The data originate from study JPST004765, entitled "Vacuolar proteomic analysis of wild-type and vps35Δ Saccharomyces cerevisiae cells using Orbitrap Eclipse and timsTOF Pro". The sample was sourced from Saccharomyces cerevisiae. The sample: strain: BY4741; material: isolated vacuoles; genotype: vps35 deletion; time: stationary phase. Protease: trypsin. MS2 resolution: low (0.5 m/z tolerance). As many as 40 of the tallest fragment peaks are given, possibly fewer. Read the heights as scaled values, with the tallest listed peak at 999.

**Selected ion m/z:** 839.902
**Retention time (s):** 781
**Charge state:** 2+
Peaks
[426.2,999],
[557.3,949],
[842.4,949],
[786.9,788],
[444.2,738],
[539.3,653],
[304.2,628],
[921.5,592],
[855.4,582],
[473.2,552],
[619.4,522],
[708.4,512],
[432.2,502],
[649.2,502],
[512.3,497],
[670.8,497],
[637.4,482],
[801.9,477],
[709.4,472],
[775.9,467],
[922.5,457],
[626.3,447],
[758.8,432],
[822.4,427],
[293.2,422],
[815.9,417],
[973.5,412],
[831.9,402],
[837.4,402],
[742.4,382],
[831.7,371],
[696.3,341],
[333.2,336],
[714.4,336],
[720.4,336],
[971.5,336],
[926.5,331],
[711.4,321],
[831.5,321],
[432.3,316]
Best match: EEGQLSNNVYLQER (prob. 0.50)
Precursor neutral mass: 1677.789 Da
Assigned peaks: y2 (304.2), b4-H2O (426.2), y3 (432.2), b4 (444.2), b5-H2O (539.3), b5 (557.3), b6-H2O (626.3), y5 (708.4), y7 (921.5), b9 (971.5)